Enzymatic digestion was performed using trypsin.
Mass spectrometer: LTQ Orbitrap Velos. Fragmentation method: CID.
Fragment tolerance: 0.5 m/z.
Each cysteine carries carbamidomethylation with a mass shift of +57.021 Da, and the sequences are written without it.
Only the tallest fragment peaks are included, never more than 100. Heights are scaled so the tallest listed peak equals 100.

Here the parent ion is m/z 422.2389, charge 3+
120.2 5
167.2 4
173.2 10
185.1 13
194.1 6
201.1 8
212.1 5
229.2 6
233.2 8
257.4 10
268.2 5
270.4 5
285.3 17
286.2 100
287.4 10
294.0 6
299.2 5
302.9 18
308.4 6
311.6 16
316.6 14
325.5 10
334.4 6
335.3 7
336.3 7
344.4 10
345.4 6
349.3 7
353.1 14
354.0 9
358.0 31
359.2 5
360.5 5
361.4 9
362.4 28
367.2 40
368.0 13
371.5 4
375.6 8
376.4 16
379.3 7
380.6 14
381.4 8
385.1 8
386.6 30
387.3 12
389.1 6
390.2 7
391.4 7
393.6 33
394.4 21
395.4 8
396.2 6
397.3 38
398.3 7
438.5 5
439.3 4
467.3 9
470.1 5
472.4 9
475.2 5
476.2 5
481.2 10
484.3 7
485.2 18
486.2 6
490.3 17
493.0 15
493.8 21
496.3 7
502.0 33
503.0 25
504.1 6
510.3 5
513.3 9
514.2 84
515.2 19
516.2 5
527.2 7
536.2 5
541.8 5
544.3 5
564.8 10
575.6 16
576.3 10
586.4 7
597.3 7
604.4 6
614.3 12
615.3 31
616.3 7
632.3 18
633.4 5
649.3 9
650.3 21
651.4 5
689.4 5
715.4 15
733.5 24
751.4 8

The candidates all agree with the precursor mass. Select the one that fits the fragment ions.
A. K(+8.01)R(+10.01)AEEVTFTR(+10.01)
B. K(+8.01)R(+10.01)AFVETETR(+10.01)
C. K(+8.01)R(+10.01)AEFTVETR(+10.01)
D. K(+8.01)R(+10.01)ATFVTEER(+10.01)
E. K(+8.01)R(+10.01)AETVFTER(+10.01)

Candidate C.

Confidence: secure, 99%
What each peak is:
- y2, 286.2
- y4, 514.2
- b6-H2O²⁺, 367.2
- y5, 615.3
- b5, 650.3
- y4 isotope, 515.2
- b4-H2O, 485.2
- b8²⁺, 490.3
- b6²⁺, 376.4
- y1, 185.1
- y9²⁺, 564.8
- b6, 751.4
- y5 isotope, 616.3
- imm. F, 120.2
- b5 isotope, 651.4